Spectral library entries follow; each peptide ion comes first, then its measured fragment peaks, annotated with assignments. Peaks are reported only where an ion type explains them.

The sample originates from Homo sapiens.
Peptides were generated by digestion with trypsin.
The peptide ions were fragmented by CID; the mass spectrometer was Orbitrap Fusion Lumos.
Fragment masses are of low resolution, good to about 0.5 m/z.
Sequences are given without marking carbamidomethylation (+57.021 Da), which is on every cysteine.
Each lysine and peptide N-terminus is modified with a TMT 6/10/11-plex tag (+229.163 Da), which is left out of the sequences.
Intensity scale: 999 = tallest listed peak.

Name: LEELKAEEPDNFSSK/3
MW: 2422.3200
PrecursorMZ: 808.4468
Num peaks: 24
343.23 39 b1
376.23 94 y1
463.30 52 y2
472.42 70 b2
536.30 132 b5^2
550.38 133 y3
571.99 88 b6^2
601.38 100 b3
636.43 559 b7^2
697.51 127 y4
701.05 999 b8^2
802.59 189 parent-H2O^3
864.05 150 b11^2
912.19 87 y12^2
976.69 85 y13^2
981.01 43 b13^2
1023.45 815 y7
1041.27 168 y14^2
1071.65 64 b5
1152.63 163 y8
1153.71 47 y8 iso1
1271.80 49 b7
1352.74 58 y10
1400.87 63 b8
Probability correct: 0.99

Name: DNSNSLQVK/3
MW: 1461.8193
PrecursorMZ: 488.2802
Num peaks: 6
358.31 377 y4^2 or y1-H2O
376.29 134 y1
377.37 20 y1 iso1
459.08 130 b2 or y6^2
482.32 999 parent-H2O^3
544.41 150 b8^2
Probability correct: 0.95

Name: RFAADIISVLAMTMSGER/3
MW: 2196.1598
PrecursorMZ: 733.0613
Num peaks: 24
361.21 87 y3
448.15 178 y4
452.38 171 b6^2
508.96 233 b7^2
579.41 139 y5
592.85 555 b9-H2O^2
602.08 678 b9^2
658.50 999 b10^2
680.34 353 y6
693.89 893 b11^2
704.57 88 y13^2
759.50 247 b12^2
790.33 119 b5
793.36 84 y7-H2O
810.20 350 b13^2
811.40 546 y7
832.91 92 y16^2
882.38 607 y8
883.25 225 y8 iso1
995.48 394 y9
1012.25 142 b17^2
1016.71 137 b7
1181.63 114 y11
1407.71 92 y13
Probability correct: 0.99

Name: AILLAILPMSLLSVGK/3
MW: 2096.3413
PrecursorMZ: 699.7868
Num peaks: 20
376.26 105 y1
433.32 456 y2
434.36 46 y2 iso1
532.42 85 y3
533.36 16 y3 iso1
583.44 21 b9^2
619.51 77 y4
620.50 11 y4 iso1
674.46 119 b11-H2O^2
683.56 82 b11^2 or a5
732.54 32 y5
733.40 10 y5 iso1
740.16 300 b12^2
774.75 134 b13-H2O^2
783.66 178 b13^2
824.21 999 b14-H2O^2
832.99 26 b14^2
861.68 197 b15^2
937.74 56 b7
938.82 12 b7 iso1
Probability correct: 0.99